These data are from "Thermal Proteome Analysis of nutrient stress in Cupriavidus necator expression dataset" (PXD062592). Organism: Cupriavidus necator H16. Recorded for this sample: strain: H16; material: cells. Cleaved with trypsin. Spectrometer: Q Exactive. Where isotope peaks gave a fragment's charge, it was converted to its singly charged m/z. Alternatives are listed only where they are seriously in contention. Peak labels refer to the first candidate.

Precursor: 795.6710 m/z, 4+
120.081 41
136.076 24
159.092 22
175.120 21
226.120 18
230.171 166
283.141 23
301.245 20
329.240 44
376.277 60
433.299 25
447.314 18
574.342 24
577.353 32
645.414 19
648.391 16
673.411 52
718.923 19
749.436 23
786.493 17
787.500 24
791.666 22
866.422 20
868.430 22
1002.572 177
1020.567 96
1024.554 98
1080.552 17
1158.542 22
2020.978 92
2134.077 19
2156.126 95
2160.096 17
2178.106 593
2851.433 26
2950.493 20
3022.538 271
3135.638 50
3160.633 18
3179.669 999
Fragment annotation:
376.277  y1
433.299  y2
577.353  y4
648.391  y5
749.436  y6
1020.567  y8
2156.126  y18
2851.433  y25
329.240  b1
574.342  b4
673.411  b5
786.493  b6
1024.554  b8
2160.096  b18
301.245  a1
645.414  a5
3179.669  parent
283.141  int. PQG
120.081  immonium F
136.076  immonium Y
230.171  cleaved tag
Hits: {"[TMT6plex]-VTSGVLTDPQGLTLYTFDRDTAGSGK[TMT6plex] with a sodium ion in place of a proton (+21.982 Da) (unlocalised)": "low, 40%"}
Neutral mass: 3178.655 Da